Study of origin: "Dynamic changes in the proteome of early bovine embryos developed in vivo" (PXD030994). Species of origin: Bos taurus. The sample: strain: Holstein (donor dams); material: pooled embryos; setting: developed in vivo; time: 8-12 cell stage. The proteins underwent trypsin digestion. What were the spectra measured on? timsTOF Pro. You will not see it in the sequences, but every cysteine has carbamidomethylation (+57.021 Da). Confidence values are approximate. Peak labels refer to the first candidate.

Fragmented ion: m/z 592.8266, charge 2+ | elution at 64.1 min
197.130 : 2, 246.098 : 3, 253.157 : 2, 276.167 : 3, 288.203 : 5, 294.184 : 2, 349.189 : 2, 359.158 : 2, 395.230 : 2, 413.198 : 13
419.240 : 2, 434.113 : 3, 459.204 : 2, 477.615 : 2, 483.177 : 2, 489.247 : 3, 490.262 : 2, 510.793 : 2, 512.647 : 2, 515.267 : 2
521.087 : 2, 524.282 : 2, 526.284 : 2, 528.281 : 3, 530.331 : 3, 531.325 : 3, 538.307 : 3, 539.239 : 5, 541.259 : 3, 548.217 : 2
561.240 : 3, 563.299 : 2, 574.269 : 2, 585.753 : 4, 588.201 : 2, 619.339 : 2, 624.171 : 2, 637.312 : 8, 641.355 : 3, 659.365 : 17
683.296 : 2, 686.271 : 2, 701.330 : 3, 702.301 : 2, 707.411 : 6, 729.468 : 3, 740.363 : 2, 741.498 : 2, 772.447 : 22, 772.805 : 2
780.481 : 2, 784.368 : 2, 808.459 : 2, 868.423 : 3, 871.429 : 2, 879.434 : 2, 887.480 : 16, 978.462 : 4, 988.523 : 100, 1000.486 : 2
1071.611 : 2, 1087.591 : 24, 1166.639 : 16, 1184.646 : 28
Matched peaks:
* 197.130 = b2
* 288.203 = y2
* 413.198 = b4
* 459.204 = int. TDIE
* 526.284 = b5
* 530.331 = y4
* 637.312 = b6-H2O
* 641.355 = y5-H2O
* 659.365 = y5
* 772.447 = y6
* 784.368 = b7
* 879.434 = b8-H2O
* 887.480 = y7
* 988.523 = y8
* 1087.591 = y9
* 1184.646 = precursor
Candidate: PVTDIEEIIR, 0.99
Mods: none
Bond coverage: 8 of 9
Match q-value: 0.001
Source protein: Mitochondrial adenyl nucleotide antiporter SLC25A24 (SLC25A24, A5PJZ1)
Location: 155-164
Protein's organism: Bos taurus
Measured neutral mass: 1183.639 Da
Cleavage: one end was not made by the enzyme